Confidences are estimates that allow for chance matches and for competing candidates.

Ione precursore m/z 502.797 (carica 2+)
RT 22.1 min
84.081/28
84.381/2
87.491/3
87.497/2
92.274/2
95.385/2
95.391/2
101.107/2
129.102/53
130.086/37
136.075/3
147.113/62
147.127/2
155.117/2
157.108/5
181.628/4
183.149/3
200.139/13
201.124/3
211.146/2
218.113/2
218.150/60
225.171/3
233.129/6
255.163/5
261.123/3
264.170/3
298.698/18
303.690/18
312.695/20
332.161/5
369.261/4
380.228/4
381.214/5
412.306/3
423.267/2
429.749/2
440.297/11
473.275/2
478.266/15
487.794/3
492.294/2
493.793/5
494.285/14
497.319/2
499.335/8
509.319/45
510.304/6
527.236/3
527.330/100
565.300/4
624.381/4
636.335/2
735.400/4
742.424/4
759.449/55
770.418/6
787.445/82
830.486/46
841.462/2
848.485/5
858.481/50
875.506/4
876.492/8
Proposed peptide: RIVASPYAK (99%)
Mods: none
Explained intensity: 91%
Backbone bonds with an ion: 8 of 8
Neutral mass: 1003.579 Da
Order not shown by the fragments: none
Fragment matches: 84.081 is imm(K-NH3); 101.107 is imm(K); 129.102 is y1-H2O; 130.086 is y1-NH3; 136.075 is imm(Y); 147.113 is y1; 200.139 is y2-H2O; 201.124 is y2-NH3; 218.150 is y2; 233.129 is internal PY-CO; 255.163 is b5-H2O²⁺; 261.123 is internal PY; 264.170 is b5²⁺; 303.690 is b6-H2O²⁺; 312.695 is b6²⁺; 332.161 is internal PYA; 369.261 is b3; 381.214 is y3; 412.306 is a4; 423.267 is b4-NH3; 429.749 is b8²⁺; 440.297 is b4; 478.266 is y4; 493.793 is p-H2O²⁺; 494.285 is p-NH3²⁺; 499.335 is a5; 509.319 is b5-H2O; 510.304 is b5-NH3; 527.330 is b5; 565.300 is y5; 624.381 is b6; 636.335 is y6; 735.400 is y7; 759.449 is a7; 770.418 is b7-NH3; 787.445 is b7; 830.486 is a8; 841.462 is b8-NH3; 848.485 is y8; 858.481 is b8

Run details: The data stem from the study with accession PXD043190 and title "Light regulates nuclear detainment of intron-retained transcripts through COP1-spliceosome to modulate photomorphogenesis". The biological material was derived from Arabidopsis thaliana. The study asks how light and the E3 ligase COP1 control intron retention and nuclear detainment of intron-retained transcripts through the spliceosome during Arabidopsis seedling photomorphogenesis. For this proteomics part, tagged dominant cop1-6 suppressor proteins (DCS1–DCS6) were immunoprecipitated from overexpression lines, and co-purified proteins were identified to define the DCS interactomes and their links to the spliceosome. Conditions of this sample: genotype: DCS1 overexpression (YFP tag); treatment: immunoprecipitation bait DCS1 (YFP tag). The sample was digested using trypsin. Precursors were fragmented using HCD; instrument: Orbitrap Fusion.